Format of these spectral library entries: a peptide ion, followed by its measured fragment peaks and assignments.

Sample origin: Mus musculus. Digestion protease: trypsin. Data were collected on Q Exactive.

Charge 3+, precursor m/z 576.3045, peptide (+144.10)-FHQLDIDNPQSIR
101.071/15 imm. Q
110.071/14 imm. H
136.076/6
145.108/18 whole tag
175.119/28 y(1)
201.124/22 int SI
215.122/7 b(2)^2
223.635/21
226.118/15 int PQ
229.118/7 int LD
265.154/20
266.124/8 int HQ
279.151/56 b(3)^2
288.202/9 y(2)
291.215/33
291.654/6
292.178/10 b(1)
295.140/5 int PQS-18
300.676/16 y(5)^2
313.151/9 int PQS
313.182/19
321.696/15
335.693/7 b(4)^2
340.670/6
375.235/28 y(3)
384.693/20 b(5)-17^2
393.206/72 b(5)^2
401.241/7 a(2)
404.298/17
416.228/5
429.236/40 b(2)
446.264/7
475.334/6
485.282/6 y(4)-18
486.264/12 y(4)-17
494.235/9 int HQLD
503.293/30 y(4)
507.262/8 b(7)^2
517.273/5
557.295/38 b(3)
570.384/7
572.389/24
583.319/11 y(5)-17
600.346/100 y(5)
647.400/5
648.402/12
670.379/10 b(4)
683.422/5
697.365/7 y(6)-17
714.389/48 y(6)
728.371/5
746.382/18
785.407/43 b(5)
812.389/7 y(7)-17
829.415/27 y(7)
840.383/9
845.447/8
893.485/8
916.485/6
935.553/7
942.496/9 y(8)
1006.582/17
1008.516/6
1057.528/11 y(9)
Estimated probability: 99%

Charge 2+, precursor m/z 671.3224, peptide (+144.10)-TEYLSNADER
110.071/8
112.087/3 imm. R-17
136.076/6 imm. Y
138.055/6
145.108/19 whole tag
149.616/3
149.638/4
149.649/3
158.092/8 y(1)-17
163.119/4
175.119/42 y(1)
188.150/3
202.082/3 int SN
203.102/3
216.145/8
218.161/18 a(1)
227.102/2
228.146/3
231.097/4
245.076/3 int DE
246.156/13 b(1)
259.152/5
269.124/6
277.145/3
286.150/8 y(2)-18
287.134/7 y(2)-17
291.214/22
304.161/100 y(2)
305.140/4
347.204/8 a(2)
348.236/8
363.214/9
375.199/25 b(2)
388.146/3 int SNAD
394.160/6
402.161/3 y(3)-17
419.186/3 y(3)
428.275/3
441.293/2
454.279/8
461.319/4
469.290/6
490.224/3 y(4)
510.267/13 a(3)
538.263/25 b(3)
556.333/3
587.243/3 y(5)-17
601.347/3
603.268/3
604.270/4 y(5)
621.349/4
622.351/5
651.347/10 b(4)
691.299/14 y(6)
720.365/5 b(5)-18
804.384/14 y(7)
852.419/4 b(6)
967.447/14 y(8)
1078.475/3 y(9)-18
1096.491/12 y(9)
1153.500/4
1179.530/3
1180.527/5
1197.532/29
Estimated probability: 99%

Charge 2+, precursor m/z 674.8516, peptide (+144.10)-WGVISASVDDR
110.071/8
112.087/4 imm. R-17
120.081/5
136.076/6
145.109/42 whole tag
158.092/10 y(1)-17
159.092/4 imm. W
161.104/5
163.119/3
175.119/81 y(1)
228.098/3
228.183/3
244.108/7
244.177/3
246.156/3
247.124/3
255.109/4
258.193/8
273.119/11 y(2)-17
274.151/4
290.146/100 y(2)
291.215/21
302.134/3 int SVD
303.194/5 a(1)
327.166/4
331.189/14 b(1)
343.177/5
343.246/6
345.191/4
348.237/3
370.135/3
371.277/9
388.146/9 y(3)-17
388.210/16 b(2)
402.245/4
405.173/5 y(3)
430.243/3
456.330/11
458.274/4
459.284/35 a(3)
484.362/5
487.221/3
487.279/46 b(3)
572.367/4 a(4)
587.372/3
591.274/6 y(5)
600.363/13 b(4)
662.310/9 y(6)
669.385/6 b(5)-18
687.395/5 b(5)
740.427/3 b(6)-18
742.411/4
743.413/6
749.343/28 y(7)
758.432/3 b(6)
827.455/4 b(7)-18
844.416/3 y(8)-18
862.427/29 y(8)
961.495/9 y(9)
1000.504/3 y(10)-18
1018.517/48 y(10)
1059.563/3 b(9)
1186.589/5
1204.595/76
Estimated probability: 99%

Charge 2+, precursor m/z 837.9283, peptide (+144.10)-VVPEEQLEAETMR
110.071/11
120.080/5
132.069/5
136.075/6
145.108/71 whole tag
158.092/10 y(1)-17
159.091/7
175.119/52 y(1)
199.108/16 int PE-28
200.103/5
201.086/6 int EA
216.182/35 a(1)
217.158/6
225.098/5
227.102/22 int PE
240.097/5 int EQ-18
241.081/5
243.133/5 int LE
243.193/7
244.177/86 b(1)
245.153/30
258.108/8 int EQ
274.152/11
289.132/6 y(2)-17
291.215/11
306.158/8 y(2)
312.178/5
315.251/7 a(2)
316.190/8
343.246/17 b(2)
353.181/4
356.145/21 int PEE
369.140/5 int EEQ-18
373.171/9
382.182/5
387.149/5 int EEQ
399.210/7
407.207/23 y(3)
422.224/6
484.203/20 int PEEQ
521.292/5
569.291/8
597.287/9 int PEEQL
607.287/32 y(5)
629.320/5
650.336/7
726.331/7 int PEEQLE
736.327/11 y(6)
769.381/5
785.409/7
826.441/6 b(6)
849.414/10 y(7)
960.445/7 y(8)-17
977.469/16 y(8)
1028.516/10
1029.511/22
1106.513/20 y(9)
1144.535/10
1231.566/10
1235.562/11 y(10)
1315.592/7 y(11)-17
1332.609/100 y(11)
1431.667/16 y(12)
1530.747/13
Estimated probability: 99%